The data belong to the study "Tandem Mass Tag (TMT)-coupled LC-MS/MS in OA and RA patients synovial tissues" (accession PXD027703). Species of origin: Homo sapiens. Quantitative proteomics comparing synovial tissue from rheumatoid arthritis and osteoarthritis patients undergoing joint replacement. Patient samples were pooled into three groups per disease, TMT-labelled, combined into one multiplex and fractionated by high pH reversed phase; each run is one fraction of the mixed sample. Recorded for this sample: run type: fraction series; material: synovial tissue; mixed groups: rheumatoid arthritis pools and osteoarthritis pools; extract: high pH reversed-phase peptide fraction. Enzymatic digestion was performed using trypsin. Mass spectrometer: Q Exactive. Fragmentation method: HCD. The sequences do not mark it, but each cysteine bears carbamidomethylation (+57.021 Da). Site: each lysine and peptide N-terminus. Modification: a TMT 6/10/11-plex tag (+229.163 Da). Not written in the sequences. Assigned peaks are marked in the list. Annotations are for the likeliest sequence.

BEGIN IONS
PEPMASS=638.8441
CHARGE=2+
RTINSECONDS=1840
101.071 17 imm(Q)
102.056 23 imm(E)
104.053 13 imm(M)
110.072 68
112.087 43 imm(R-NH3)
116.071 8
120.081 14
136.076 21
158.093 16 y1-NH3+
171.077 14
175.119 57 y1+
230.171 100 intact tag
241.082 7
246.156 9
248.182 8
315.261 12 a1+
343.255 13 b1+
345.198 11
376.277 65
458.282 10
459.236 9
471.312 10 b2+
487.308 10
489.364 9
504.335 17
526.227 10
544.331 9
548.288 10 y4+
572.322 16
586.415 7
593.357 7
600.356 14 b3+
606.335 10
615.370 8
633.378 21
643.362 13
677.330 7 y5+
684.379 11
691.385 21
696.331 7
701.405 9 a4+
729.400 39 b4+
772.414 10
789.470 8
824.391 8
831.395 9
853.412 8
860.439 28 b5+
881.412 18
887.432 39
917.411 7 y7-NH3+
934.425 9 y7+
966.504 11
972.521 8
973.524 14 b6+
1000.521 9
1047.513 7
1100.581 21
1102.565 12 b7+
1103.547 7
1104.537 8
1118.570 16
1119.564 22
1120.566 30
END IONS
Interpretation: LQEEMLQ(+0.98)R [99%]
Mods: deamidation on Q7
Formula: C51[13C]4H94N13[15N]O18S
Calculated mass: 1275.6696 Da
Precursor mass error: +3.2 ppm
Organism: Homo sapiens
Measured neutral mass: 1275.674 Da